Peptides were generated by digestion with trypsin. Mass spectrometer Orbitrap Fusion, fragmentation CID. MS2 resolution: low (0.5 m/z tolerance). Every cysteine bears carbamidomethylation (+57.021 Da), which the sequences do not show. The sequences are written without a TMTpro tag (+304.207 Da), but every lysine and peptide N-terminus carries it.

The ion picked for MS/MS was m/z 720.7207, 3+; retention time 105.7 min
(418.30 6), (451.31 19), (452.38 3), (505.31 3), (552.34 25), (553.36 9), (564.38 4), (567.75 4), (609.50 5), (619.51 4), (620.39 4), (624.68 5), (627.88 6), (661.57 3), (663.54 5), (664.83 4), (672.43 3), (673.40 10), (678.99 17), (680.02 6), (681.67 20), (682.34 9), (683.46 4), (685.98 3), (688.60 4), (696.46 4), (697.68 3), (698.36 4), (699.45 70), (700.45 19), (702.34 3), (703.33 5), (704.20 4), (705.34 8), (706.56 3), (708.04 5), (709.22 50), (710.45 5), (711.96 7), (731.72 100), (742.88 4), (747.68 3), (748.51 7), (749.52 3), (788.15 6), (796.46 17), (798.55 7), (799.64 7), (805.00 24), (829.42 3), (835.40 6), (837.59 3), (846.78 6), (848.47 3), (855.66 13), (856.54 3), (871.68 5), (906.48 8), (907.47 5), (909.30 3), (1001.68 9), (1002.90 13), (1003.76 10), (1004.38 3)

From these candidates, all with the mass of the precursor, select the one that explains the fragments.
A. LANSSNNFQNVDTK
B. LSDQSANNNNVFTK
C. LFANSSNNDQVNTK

Best fit: B

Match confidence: 0.99
Peaks accounted for: 451.31 [y1] | 552.34 [y2] | 699.45 [y3] | 798.55 [y4] | 627.88 [y8^2] | 418.30 [b1] | 505.31 [b2] | 748.51 [b4] | 835.40 [b5] | 906.48 [b6] | 681.67 [b10^2] | 731.72 [b11^2] | 805.00 [b12^2] | 855.66 [b13^2] | 452.38 [y1 13C] | 553.36 [y2 13C] | 700.45 [y3 13C] | 749.52 [b4 13C] | 907.47 [b6 13C]